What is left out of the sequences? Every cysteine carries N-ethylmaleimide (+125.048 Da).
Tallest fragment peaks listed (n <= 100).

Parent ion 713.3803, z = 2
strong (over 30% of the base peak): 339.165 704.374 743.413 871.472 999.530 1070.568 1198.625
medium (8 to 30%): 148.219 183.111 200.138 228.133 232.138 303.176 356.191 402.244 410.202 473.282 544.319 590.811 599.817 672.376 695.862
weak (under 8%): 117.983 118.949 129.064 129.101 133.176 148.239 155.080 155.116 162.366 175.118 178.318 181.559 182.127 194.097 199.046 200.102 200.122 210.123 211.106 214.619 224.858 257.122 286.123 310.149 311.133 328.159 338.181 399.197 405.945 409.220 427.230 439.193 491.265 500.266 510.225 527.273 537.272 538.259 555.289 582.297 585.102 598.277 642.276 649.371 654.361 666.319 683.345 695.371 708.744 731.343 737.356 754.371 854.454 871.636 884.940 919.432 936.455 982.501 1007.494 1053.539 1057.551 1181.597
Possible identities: {"QVQAQQAQAAVAGR": "very strong"}
Monoisotopic mass: 1424.7484 Da
Fragment annotation: [(129.064, "internal AG"), (175.118, "y1"), (200.102, "internal QA"), (200.138, "a2"), (210.123, "b2-H2O"), (211.106, "b2-NH3"), (228.133, "b2"), (232.138, "y2"), (257.122, "internal QQ"), (303.176, "y3"), (328.159, "internal QAQ"), (338.181, "b3-H2O"), (339.165, "b3-NH3"), (356.191, "b3"), (399.197, "internal AQQA"), (402.244, "y4"), (409.220, "b4-H2O"), (410.202, "b4-NH3"), (427.230, "b4"), (473.282, "y5"), (500.266, "y10++"), (527.273, "y11-NH3++"), (537.272, "b5-H2O"), (538.259, "b5-NH3"), (544.319, "y6"), (555.289, "b5"), (599.817, "y12++"), (666.319, "b6-NH3"), (672.376, "y7"), (683.345, "b6"), (704.374, "prec-H2O++"), (737.356, "b7-NH3"), (743.413, "y8"), (871.472, "y9"), (936.455, "b9-NH3"), (982.501, "y10-NH3"), (999.530, "y10"), (1007.494, "b10-NH3"), (1053.539, "y11-NH3"), (1070.568, "y11"), (1181.597, "y12-NH3"), (1198.625, "y12")]

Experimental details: Species listed for the study: Yarrowia lipolytica and Rhodotorula toruloides. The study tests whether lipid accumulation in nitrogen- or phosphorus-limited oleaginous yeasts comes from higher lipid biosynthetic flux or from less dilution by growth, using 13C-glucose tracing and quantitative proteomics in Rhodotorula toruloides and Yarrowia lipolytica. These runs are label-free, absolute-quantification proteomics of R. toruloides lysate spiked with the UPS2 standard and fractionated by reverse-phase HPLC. Sample conditions: strain: IFO0880; material: cells; method: label-free data-dependent acquisition, Orbitrap Fusion Lumos. Protease for the digest: trypsin. The method of fragmentation was HCD.